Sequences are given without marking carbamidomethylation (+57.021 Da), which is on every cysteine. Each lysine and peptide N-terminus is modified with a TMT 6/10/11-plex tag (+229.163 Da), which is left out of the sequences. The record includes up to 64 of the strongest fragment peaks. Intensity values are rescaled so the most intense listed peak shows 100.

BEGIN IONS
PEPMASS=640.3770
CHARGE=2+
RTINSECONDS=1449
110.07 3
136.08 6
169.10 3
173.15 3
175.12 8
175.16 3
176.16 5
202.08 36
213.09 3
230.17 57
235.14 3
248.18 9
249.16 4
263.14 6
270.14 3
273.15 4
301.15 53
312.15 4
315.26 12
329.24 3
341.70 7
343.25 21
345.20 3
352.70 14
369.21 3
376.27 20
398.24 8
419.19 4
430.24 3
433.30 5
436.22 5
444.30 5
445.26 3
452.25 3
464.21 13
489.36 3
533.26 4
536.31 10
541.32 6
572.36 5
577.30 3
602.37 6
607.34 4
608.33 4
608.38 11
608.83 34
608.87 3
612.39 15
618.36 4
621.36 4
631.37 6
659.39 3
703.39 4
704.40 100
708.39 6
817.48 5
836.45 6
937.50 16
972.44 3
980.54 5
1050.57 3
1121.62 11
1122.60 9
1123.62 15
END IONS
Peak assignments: 376.27 [y1]; 433.30 [y2]; 621.36 [y4]; 708.39 [y5]; 836.45 [y7]; 937.50 [y8]; 343.25 [b1]; 444.30 [b2]; 572.36 [b4]; 659.39 [b5]; 315.26 [a1]; 631.37 [parent-H2O 2+]; 230.17 [tag ion]
Peptide: ITGASGMGK 99%
PTMs: only the fixed ones
Explained intensity: 25%
Bond coverage: 6 of 8
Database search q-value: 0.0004
Taxon: Oceanidesulfovibrio marinus
Termini: one end was not made by the enzyme
Residues whose order the peaks leave open: G3-A4, G6-M7

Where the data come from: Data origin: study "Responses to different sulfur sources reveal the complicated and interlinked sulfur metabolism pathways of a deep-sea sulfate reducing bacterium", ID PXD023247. The specimen is from Oceanidesulfovibrio marinus. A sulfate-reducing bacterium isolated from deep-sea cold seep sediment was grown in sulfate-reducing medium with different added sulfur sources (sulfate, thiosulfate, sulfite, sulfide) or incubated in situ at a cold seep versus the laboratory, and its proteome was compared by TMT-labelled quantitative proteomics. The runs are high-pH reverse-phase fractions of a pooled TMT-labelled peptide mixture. The sample: run type: fraction series; strain: CS1; material: cells. Peptides were generated by digestion with trypsin. Mass spectrometer Q Exactive Plus, fragmentation HCD.